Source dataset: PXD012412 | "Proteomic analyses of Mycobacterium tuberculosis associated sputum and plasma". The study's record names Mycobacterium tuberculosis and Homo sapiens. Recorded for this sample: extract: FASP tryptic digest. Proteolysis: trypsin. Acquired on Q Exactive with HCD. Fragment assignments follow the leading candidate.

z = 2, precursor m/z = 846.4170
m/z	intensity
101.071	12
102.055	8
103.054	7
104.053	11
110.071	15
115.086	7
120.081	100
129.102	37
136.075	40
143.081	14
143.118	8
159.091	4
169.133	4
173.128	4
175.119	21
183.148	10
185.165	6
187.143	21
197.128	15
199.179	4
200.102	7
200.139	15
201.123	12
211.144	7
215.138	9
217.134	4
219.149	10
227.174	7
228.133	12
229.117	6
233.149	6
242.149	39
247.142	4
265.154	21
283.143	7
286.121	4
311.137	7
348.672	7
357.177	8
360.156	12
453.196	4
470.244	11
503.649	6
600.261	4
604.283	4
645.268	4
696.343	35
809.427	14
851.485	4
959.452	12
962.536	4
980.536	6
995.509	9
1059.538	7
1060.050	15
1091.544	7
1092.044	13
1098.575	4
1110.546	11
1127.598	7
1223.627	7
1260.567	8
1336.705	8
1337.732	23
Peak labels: -
Possible peptides: none found